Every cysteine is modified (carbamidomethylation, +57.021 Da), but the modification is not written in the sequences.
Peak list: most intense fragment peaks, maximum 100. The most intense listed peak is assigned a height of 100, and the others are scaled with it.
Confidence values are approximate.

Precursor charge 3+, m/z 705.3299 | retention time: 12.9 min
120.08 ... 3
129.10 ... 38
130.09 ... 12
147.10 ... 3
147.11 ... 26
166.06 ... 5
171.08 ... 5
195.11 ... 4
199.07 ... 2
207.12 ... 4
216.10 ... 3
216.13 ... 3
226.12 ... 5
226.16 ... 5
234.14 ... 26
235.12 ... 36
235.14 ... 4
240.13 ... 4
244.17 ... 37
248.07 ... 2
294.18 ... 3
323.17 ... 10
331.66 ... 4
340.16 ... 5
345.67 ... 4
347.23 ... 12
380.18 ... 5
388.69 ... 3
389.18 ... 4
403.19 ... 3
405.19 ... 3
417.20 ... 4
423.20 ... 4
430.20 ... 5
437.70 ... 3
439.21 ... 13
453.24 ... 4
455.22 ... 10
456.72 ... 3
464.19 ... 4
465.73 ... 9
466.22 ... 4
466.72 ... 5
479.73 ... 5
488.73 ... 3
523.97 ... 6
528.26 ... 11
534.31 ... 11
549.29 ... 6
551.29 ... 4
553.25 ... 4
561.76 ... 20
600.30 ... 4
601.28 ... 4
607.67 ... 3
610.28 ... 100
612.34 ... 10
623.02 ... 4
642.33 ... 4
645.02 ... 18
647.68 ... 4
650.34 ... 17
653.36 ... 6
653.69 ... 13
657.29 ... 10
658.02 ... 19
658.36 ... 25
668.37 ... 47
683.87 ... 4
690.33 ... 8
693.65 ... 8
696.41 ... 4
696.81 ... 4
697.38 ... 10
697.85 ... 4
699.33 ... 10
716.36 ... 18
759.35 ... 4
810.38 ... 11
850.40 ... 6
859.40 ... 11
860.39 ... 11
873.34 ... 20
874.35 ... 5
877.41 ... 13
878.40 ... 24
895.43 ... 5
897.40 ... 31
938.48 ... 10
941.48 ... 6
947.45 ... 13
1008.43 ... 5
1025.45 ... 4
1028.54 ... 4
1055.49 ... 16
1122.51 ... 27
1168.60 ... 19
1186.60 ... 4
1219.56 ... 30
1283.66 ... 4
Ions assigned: y1 +K at 147.11 | y2 +S at 234.14 | y3 +L at 347.23 | y5 +SD at 549.29 | y6 +T at 650.34 | y8 +SC at 897.40 | y9 +Q at 1025.45 | y10 +P at 1122.51 | y10^2+ at 561.76 | y11 +P at 1219.56 | y11^2+ at 610.28 | b2 +QS at 216.10 | b8 at 895.43 | y1-H2O at 129.10 | y1-NH3 at 130.09 | y2-H2O at 216.13 | y9-NH3 at 1008.43 | y10-NH3^2+ at 553.25 | b2-NH3 at 199.07 | b4-H2O at 455.22 | b6-NH3^2+ at 345.67 | b7-H2O^2+ at 388.69 | b7-NH3^2+ at 389.18 | b8-H2O at 877.41 | b8-NH3 at 878.40 | b8-H2O^2+ at 439.21 | precursor-H2O^3+ at 699.33 | internal PP at 195.11 | internal PH-CO at 207.12 | internal PQ at 226.12 | internal KP at 226.16 | internal PH at 235.12 | internal SC at 248.07 | internal PPQ at 323.17 | internal TSDL at 417.20 | internal PHST at 423.20
Call: QSEKPHSTPPQSCTSDLSK (confident, 99%)
Chemical formula: C86H140N26O34S
Calculated mass: 2112.9746 Da
Matched intensity: 50%
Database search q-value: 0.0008
Source protein: Msx2-interacting protein (SPEN, Q96T58)
Location: 2386-2404
Protein's organism: Homo sapiens

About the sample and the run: The sample material stems from Homo sapiens. Experimental condition: strain: Flp-In 293 T-REx; material: cells; genotype: BirA*-GR3KR SUMOylation-deficient glucocorticoid receptor (K277,293,703R), tetracycline-inducible; treatment: dexamethasone; time: 6 h; extract: Strep-Tactin biotin pull-down. The sample was digested using trypsin. Setup: LTQ Orbitrap Elite, HCD.